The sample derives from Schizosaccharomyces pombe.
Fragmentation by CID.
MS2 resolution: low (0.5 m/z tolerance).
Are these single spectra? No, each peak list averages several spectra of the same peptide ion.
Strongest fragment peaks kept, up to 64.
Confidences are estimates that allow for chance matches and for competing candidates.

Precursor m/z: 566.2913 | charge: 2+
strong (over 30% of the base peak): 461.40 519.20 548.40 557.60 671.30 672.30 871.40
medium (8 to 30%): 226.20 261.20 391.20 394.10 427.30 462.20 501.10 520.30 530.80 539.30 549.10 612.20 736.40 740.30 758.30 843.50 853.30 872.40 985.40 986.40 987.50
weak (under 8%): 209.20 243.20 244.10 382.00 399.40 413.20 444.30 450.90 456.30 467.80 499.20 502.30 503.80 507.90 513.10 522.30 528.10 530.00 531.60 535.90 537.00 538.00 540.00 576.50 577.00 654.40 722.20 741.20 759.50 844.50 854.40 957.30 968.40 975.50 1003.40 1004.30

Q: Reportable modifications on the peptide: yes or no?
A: Modifications to report: none.

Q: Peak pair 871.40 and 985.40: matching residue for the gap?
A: That is a gap of 114.00, so it matches asparagine (N) (residue mass 114.04).

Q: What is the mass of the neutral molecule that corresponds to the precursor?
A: It comes to 1130.568 Da, via (m/z − 1.00728) × 2.

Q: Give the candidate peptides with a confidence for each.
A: RGNVEDSLNK
Posterior probability: 0.99

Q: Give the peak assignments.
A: y2-H2O = 243.20, y2-NH3 = 244.10, y2 = 261.20, b4 = 427.30, y4-NH3 = 444.30, y4 = 461.40, y4 isotope = 462.20, b5-NH3 = 539.30, precursor-H2O 2+ = 557.60, b6 = 671.30, b6 isotope = 672.30, b7-H2O = 740.30, b7-H2O isotope = 741.20, b7 = 758.30, b8 = 871.40, b8 isotope = 872.40, b9-NH3 = 968.40, y9 = 975.50, b9 = 985.40

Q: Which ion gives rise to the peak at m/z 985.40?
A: For m/z 985.40, the assignment is b9: the first 9 residues (RGNVEDSLN), charge 1+.

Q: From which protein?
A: Putative D-3-phosphoglycerate dehydrogenase (SPCC364.07, P87228), residues 8 to 17.

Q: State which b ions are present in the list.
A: b4, b6, b7, b8 and b9.